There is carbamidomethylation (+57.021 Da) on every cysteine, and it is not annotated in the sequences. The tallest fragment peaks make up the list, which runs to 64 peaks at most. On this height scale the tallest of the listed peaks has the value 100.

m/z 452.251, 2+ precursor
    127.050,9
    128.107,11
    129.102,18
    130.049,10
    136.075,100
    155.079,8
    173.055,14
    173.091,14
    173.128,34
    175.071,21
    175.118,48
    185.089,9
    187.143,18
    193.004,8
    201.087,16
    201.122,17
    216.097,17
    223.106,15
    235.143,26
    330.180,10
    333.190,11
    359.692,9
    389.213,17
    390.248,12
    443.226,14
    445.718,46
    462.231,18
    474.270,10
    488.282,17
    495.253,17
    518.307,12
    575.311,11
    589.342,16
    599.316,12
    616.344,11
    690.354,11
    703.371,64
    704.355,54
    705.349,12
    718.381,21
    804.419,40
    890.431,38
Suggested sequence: VTSQVVDR
Confidence: very strong
Alternative assignments: nothing close
Monoisotopic mass: 902.4821 Da; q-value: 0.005; From protein: Piezo-type mechanosensitive ion channel component 1 (pezo-1, A0A061ACU2)
Ions assigned:
    127.050,9 "unknown"
    128.107,11 "unknown"
    129.102,18 "unknown"
    130.049,10 "unknown"
    136.075,100 "unknown"
    155.079,8 "unknown"
    173.055,14 "unknown"
    173.091,14 "unknown"
    173.128,34 "a2"
    175.071,21 "unknown"
    175.118,48 "y1"
    185.089,9 "unknown"
    187.143,18 "unknown"
    193.004,8 "unknown"
    201.087,16 "unknown"
    201.122,17 "b2"
    216.097,17 "unknown"
    223.106,15 "unknown"
    235.143,26 "unknown"
    330.180,10 "unknown"
    333.190,11 "unknown"
    359.692,9 "unknown"
    389.213,17 "y3"
    390.248,12 "unknown"
    443.226,14 "unknown"
    445.718,46 "unknown"
    462.231,18 "unknown"
    474.270,10 "unknown"
    488.282,17 "y4"
    495.253,17 "unknown"
    518.307,12 "unknown"
    575.311,11 "unknown"
    589.342,16 "unknown"
    599.316,12 "y5-17"
    616.344,11 "y5"
    690.354,11 "unknown"
    703.371,64 "y6"
    704.355,54 "unknown"
    705.349,12 "unknown"
    718.381,21 "unknown"
    804.419,40 "y7"
    890.431,38 "unknown"

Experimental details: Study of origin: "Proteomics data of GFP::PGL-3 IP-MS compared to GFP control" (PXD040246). Species: Caenorhabditis elegans. Conditions of this sample: material: embryos; treatment: heat stress (26 °C); extract: GFP-Trap immunoprecipitation. Cleavage enzyme: trypsin. Fragment spectra were generated by HCD and measured on Orbitrap Exploris 480.